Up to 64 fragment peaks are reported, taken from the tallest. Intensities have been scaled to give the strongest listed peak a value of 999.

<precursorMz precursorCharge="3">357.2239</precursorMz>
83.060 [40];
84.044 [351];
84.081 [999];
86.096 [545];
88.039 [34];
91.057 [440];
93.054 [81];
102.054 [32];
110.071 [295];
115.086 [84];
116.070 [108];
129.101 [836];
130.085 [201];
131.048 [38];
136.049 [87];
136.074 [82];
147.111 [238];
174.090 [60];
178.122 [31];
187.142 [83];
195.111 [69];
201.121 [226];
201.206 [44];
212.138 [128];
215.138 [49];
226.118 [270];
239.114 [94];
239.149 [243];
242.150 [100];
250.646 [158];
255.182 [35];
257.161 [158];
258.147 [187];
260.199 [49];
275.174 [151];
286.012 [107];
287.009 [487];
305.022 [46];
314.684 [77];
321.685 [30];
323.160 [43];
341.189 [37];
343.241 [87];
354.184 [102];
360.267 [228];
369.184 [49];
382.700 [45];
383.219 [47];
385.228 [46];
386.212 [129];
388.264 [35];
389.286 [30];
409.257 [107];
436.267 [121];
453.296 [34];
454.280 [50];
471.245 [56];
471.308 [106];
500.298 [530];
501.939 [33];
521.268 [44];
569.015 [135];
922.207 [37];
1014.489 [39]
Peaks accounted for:
- imm Q-NH3, 84.044
- imm K-NH3, 84.081
- imm L/I, 86.096
- y1-H2O, 129.101
- y1-NH3, 130.085
- y1, 147.111
- b2-H2O, 212.138
- y4(2+), 250.646
- y2-H2O, 257.161
- y2-NH3, 258.147
- y2, 275.174
- b3, 343.241
- internal-PQQ, 354.184
- y3-H2O, 385.228
- y3-NH3, 386.212
- b4-H2O, 453.296
- b4-NH3, 454.280
- b4, 471.308
- y4, 500.298
Best match: KTIQVPQQK
Confidence in the match: confident, 99%
Precursor error: +19.3 ppm; Share of listed intensity explained: 53%; Bond coverage: 5 of 8; From protein: Polymerase delta-interacting protein 3 (POLDIP3, Q9BY77); Species: Homo sapiens; Residues whose order the peaks leave open: K1-I3, P6-Q7

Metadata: organism=Homo sapiens. Sample conditions: material: leukemic blasts; clinical group: acute myeloid leukemia; extract: MHC class I peptides. Was there a digestion step? No, the peptides were measured without protease treatment. Spectrometer: Q Exactive HF.